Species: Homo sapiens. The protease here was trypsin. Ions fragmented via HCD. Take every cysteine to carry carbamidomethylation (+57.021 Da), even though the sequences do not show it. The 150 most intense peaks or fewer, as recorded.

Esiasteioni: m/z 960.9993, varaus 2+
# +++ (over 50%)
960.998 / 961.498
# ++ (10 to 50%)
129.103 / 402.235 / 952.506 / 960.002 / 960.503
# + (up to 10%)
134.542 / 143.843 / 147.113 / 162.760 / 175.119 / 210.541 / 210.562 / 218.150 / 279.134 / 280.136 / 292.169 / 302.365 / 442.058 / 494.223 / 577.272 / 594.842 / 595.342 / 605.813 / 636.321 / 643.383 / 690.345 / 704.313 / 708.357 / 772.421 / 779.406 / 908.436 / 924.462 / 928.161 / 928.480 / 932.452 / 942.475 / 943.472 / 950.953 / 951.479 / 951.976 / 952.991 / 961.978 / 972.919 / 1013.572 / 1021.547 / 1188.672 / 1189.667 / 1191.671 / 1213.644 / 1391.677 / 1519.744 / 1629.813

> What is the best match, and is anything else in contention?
{"KYSDTIAELQELQPSAK": "very strong"}

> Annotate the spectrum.
129.10 y1-H2O | 147.11 y1 | 218.15 y2 | 292.17 b2 | 402.24 y4 | 494.22 b4 | 577.27 b5-H2O | 643.38 y6 | 690.35 b6-H2O | 708.36 b6 | 772.42 y7 | 779.41 b7 | 908.44 b8 | 952.51 precursor-NH3 2+ | 961.00 precursor 2+ | 961.50 precursor 2+ 13C | 1013.57 y9 | 1213.64 y11 | 1519.74 b13 | 1629.81 y15

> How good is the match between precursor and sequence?
With a calculated m/z of 960.9993, the error comes to 0.0 ppm.

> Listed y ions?
y1, y2, y4, y6, y7, y9, y11 and y15.

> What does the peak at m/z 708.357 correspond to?
The m/z 708.357 peak is b6, meaning the first 6 residues (KYSDTI), charge 1+.

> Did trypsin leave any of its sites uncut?
Uncut after K1; total 1.